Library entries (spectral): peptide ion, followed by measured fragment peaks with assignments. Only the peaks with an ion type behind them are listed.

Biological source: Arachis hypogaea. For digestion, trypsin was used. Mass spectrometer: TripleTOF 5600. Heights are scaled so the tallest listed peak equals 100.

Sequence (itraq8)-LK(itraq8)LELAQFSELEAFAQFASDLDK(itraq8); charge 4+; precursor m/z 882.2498
347.170 29 (int. AQF)
418.299 32 (b1)
451.315 100 (y1)
566.351 91 (y2)
679.431 46 (y3)
702.952 44 (b7++)
794.458 12 (y4)
941.057 27 (b11++)
952.539 45 (y6)
963.672 12 (b3)
1005.580 49 (b12++)
1041.115 65 (b13++)
1099.578 18 (y7)
1114.661 12 (b14++)
1205.828 12 (b5)
1227.675 24 (y8)
1276.851 55 (b6)
1551.978 31 (b8)
1621.021 20 (b9-H2O)
1638.973 35 (b9)
1750.044 50 (b10-H2O)
1768.028 92 (b10)
1881.109 15 (b11)
2081.239 20 (b13)
Assignment confidence: 0.99